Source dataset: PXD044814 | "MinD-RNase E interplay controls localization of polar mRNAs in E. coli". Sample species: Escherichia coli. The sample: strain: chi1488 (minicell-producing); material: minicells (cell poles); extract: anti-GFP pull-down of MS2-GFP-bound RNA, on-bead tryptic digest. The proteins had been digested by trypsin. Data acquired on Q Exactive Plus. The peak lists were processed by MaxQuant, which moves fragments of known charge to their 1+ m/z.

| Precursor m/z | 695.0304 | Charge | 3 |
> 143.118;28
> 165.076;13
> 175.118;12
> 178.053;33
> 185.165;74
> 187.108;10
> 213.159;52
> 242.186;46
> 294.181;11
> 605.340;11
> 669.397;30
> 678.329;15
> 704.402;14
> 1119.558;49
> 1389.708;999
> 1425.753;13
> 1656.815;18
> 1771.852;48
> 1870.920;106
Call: IVVDC(cam)ANGATYHIAPNVLR - 0.90
Calculated monoisotopic mass: 2082.0680 Da
Precursor mass error: +0.6 ppm
Residues whose order the peaks leave open: I1-V2, C5-A6, N7-I13, A14-L18
Interpreted peaks: {"y1": 175.118, "y6": 669.397, "y13": 1425.753, "y15": 1656.815, "y16": 1771.852, "y17": 1870.920, "b2": 213.159, "a2": 185.165}